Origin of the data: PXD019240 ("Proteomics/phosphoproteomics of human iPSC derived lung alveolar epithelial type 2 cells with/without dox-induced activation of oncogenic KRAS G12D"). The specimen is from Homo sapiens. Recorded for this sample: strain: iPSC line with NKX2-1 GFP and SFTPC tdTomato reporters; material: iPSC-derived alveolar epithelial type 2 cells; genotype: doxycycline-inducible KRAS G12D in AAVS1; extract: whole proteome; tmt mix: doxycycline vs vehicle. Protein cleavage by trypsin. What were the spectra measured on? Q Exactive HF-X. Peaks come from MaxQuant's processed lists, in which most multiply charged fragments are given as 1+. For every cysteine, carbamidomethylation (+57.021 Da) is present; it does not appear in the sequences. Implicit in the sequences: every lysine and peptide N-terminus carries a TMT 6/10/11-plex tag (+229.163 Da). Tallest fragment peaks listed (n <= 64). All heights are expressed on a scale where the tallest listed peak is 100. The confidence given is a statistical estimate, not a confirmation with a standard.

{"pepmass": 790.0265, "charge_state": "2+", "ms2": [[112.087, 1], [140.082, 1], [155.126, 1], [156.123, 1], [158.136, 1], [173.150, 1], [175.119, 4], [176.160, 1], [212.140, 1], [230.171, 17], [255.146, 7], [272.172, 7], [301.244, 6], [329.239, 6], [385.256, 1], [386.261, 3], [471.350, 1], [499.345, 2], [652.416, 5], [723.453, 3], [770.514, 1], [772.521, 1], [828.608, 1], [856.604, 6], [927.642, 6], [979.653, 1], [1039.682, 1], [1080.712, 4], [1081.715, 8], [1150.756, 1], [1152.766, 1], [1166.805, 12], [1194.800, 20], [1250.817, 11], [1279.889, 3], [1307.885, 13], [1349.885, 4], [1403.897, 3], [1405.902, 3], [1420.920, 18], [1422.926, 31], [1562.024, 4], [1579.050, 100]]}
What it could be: {"VGLKAPGIIPR": "99%"}
Mods: only the fixed ones
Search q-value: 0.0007
Protein match: ATP synthase F(1) complex subunit alpha, mitochondrial (ATP5F1A, P25705)
Residues: 172-182
Protein's organism: Homo sapiens
Measured neutral mass: 1578.038 Da
Order not fixed by the main ion series: P6-G7
Labelled peaks: 112.087 -> imm. R-NH3; 175.119 -> y1+; 230.171 -> cleaved tag; 255.146 -> y2-NH3+; 272.172 -> y2+; 301.244 -> a1+; 329.239 -> b1+; 385.256 -> y3+; 386.261 -> b2+; 471.350 -> a3+; 499.345 -> b3+; 652.416 -> y6+; 723.453 -> y7+; 828.608 -> a4+; 856.604 -> b4+; 927.642 -> b5+; 1080.712 -> y8+; 1081.715 -> b7+; 1166.805 -> a8+; 1194.800 -> b8+; 1250.817 -> y10+; 1279.889 -> a9+; 1307.885 -> b9+; 1579.050 -> prec+